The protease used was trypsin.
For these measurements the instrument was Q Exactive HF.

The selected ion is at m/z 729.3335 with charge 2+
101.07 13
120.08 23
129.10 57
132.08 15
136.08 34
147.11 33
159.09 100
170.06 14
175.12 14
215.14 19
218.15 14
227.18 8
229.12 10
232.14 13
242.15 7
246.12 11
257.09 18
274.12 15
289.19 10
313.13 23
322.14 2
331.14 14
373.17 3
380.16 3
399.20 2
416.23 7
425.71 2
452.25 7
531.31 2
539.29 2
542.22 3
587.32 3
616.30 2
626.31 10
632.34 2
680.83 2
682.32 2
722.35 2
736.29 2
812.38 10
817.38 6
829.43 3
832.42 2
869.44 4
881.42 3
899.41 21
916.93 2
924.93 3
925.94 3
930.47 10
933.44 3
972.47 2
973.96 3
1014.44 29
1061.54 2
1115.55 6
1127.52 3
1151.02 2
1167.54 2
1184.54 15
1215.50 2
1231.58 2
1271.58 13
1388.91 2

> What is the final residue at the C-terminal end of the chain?
Lysine (K).

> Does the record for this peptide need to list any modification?
Nope.

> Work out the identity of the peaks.
147.11 = y1 | 218.15 = y2 | 289.19 = y3 | 452.25 = y4 | 539.29 = y5 | 626.31 = y6 | 812.38 = y8 | 899.41 = y9 | 1014.44 = y10 | 1127.52 = y11 | 1184.54 = y12 | 1271.58 = y13 | 274.12 = b2 | 331.14 = b3 | 129.10 = y1-H2O | 313.13 = b3-H2O | 246.12 = a2 | 229.12 = int. ID | 322.14 = int. SYA | 373.17 = int. SGID | 136.08 = immonium Y | 159.09 = immonium W

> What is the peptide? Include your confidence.
WSGIDSGESSYAAK - 99%

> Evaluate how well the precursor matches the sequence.
The calculated m/z equals 729.3308; accordingly, the error equals +3.7 ppm.

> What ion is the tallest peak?
For m/z 159.09, the assignment is immonium W: the immonium ion of tryptophan.

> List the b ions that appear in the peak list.
b2 and b3.

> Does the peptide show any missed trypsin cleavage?
Zero missed sites.